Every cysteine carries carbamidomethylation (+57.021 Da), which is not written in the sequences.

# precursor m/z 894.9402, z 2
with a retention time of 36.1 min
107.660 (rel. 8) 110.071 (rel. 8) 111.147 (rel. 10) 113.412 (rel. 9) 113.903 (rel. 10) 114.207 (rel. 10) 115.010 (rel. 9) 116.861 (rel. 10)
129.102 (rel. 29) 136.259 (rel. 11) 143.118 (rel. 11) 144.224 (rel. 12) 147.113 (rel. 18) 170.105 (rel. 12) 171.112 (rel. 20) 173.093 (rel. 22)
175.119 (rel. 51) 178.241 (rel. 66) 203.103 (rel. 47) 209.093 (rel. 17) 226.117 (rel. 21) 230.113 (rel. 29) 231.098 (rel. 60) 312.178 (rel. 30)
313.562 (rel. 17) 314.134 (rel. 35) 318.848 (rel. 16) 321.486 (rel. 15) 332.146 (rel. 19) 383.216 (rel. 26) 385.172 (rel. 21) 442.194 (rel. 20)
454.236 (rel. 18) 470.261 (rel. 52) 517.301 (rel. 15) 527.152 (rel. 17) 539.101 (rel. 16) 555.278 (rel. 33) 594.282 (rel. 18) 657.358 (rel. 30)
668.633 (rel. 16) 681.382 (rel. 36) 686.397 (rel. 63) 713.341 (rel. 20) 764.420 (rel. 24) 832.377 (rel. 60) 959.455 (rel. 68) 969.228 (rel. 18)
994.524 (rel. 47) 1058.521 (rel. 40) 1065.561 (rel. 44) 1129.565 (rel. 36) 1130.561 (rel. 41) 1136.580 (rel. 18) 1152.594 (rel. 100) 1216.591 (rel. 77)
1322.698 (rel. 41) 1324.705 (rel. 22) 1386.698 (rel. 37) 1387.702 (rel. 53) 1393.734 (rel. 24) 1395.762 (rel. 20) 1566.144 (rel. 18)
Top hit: TETAGLSAVMM[Oxidation]ANLAHR [moderate, 65%] or TETAGLSAVM[Oxidation]MANLAHR [very weak, 30%]
Assignments (first sequence):
| m/z | ion |
|---|---|
| 175.119 | y_1 |
| 312.178 | y_2 |
| 383.216 | y_3 |
| 681.382 | y_6 |
| 959.455 | y_8 |
| 1058.521 | y_9 |
| 1129.565 | y_10 |
| 1216.591 | y_11 |
| 1386.698 | y_13 |
| 231.098 | b_2 |
| 332.146 | b_3 |
| 764.420 | y_7-CH4SO |
| 994.524 | y_9-CH4SO |
| 1065.561 | y_10-CH4SO |
| 1152.594 | y_11-CH4SO |
| 1322.698 | y_13-CH4SO |
| 1393.734 | y_14-CH4SO |
| 314.134 | b_3-H2O |
| 385.172 | b_4-H2O |
| 442.194 | b_5-H2O |
| 555.278 | b_6-H2O |
| 713.341 | b_8-H2O |
| 203.103 | a_2 |
| 230.113 | int TAG |
| 110.071 | immonium H |
| 1130.561 | y_10 13C |
| 1387.702 | y_13 13C |

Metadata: The sample material stems from Prevotella intermedia ATCC 25611 = DSM 20706. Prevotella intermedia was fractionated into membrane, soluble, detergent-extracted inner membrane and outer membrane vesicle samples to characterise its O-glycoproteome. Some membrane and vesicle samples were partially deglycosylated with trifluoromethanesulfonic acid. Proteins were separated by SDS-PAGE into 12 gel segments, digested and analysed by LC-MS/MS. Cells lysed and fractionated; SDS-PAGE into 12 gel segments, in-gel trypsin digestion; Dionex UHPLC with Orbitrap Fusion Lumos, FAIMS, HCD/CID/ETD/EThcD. Sample details: strain: ATCC 25611. Cleaved with trypsin. Data were collected with HCD fragmentation on Orbitrap Fusion Lumos.